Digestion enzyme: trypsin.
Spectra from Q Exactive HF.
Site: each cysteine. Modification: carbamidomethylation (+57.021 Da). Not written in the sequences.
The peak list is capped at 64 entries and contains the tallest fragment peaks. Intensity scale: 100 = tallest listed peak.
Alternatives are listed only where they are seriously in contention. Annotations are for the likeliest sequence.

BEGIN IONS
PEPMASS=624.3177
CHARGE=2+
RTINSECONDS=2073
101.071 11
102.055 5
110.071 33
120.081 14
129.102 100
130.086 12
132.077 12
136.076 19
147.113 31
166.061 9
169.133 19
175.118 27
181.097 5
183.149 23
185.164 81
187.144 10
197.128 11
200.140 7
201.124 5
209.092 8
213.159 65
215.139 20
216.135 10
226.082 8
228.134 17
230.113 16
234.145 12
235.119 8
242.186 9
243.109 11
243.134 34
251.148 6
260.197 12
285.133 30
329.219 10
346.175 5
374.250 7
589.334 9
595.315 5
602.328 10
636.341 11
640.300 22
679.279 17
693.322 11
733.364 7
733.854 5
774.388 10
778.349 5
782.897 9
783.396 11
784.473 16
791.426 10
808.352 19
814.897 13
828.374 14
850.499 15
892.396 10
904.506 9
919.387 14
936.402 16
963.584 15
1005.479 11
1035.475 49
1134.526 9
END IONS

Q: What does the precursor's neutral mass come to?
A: Take the m/z, subtract 1.00728, multiply what remains by 2, and you get 1246.621 Da.

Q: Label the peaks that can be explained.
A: 234.145 [y2+ +KS], 693.322 [y6+], 808.352 [y7+ +D], 936.402 [y8+ +Q], 1035.475 [y9+ +V], 213.159 [b2+ +IV], 216.135 [y2-H2O+], 329.219 [y3-H2O+], 919.387 [y8-NH3+], 185.164 [a2+], 101.071 [Q immonium], 102.055 [E immonium]

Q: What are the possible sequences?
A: IVVQDCGEIKS (confidence 0.99)